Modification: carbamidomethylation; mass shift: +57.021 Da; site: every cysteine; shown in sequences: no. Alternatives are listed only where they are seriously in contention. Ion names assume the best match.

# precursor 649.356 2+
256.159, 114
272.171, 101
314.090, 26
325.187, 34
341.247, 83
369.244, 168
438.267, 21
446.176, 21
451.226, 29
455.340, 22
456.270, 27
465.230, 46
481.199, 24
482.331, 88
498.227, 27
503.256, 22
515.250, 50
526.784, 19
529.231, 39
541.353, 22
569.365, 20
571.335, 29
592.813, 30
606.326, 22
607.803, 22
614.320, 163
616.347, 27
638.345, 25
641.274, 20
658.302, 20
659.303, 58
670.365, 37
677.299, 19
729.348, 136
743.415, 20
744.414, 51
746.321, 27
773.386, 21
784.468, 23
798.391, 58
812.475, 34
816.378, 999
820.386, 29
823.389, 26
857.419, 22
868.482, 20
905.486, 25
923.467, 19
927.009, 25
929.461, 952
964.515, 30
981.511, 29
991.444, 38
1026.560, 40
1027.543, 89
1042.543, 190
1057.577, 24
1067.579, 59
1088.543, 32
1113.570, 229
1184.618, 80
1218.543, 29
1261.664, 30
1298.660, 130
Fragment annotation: 272.171 y2, 515.250 y4, 614.320 y5, 729.348 y6, 816.378 y7, 929.461 y8, 465.230 y8^2, 1042.543 y9, 1113.570 y10, 1184.618 y11, 592.813 y11^2, 256.159 b3, 369.244 b4, 482.331 b5, 569.365 b6, 498.227 y4-NH3
Possible identities: {"IAAILSDVQDPR": "99%"}
Molecular formula: C56H96N16O19
Intensity explained: 68%
Backbone bonds with an ion: 9 of 11
Taxon: Periconia digitata

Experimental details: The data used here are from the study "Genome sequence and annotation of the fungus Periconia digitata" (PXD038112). The biological source of the sample is Periconia digitata. Sample conditions: strain: Y3 (CNCM I-4278); material: mycelium. Proteins were digested with trypsin. Source instrument: timsTOF Pro.